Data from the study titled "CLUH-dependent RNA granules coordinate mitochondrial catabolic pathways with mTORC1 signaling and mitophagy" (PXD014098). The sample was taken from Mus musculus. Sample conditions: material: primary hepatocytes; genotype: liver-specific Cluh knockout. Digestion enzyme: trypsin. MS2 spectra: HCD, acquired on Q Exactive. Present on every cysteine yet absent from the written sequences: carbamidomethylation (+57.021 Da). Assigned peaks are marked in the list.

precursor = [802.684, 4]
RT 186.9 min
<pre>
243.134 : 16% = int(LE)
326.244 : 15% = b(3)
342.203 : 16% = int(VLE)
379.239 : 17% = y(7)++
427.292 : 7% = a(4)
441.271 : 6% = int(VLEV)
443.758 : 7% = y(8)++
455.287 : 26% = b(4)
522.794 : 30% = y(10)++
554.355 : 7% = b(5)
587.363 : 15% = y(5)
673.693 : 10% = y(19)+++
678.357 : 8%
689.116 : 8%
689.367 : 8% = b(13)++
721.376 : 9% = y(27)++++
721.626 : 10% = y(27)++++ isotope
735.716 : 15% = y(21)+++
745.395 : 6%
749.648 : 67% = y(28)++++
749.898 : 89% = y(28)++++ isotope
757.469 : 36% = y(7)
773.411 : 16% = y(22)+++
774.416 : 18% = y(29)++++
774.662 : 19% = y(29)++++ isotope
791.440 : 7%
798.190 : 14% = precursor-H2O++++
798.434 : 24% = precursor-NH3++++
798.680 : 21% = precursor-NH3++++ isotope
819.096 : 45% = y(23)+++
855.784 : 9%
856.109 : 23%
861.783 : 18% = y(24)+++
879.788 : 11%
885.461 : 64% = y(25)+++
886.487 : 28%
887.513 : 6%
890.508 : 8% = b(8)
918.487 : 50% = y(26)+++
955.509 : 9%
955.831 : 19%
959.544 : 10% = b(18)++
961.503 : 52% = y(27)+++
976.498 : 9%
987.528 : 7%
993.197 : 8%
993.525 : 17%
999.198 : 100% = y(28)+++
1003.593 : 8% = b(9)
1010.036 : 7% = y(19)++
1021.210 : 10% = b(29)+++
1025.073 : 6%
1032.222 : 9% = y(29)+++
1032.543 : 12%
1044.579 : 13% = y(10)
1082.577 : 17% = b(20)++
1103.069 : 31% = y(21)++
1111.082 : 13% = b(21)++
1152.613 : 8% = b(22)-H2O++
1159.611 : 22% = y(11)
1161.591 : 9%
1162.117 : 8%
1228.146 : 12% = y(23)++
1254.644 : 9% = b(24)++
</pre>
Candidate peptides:
1. LVLEVAQHLGESTVRTIAMDGTEGLVRGQK (99%)
Formula: C137H235N41O45S
Calculated mass: 3206.7081 Da
Share of listed intensity explained: 83%
Bond coverage: 20 of 29
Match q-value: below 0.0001
Neutral mass: 3206.707 Da
Order taken from the database: G10-E11, S12-T13, V14-A18, V26-Q29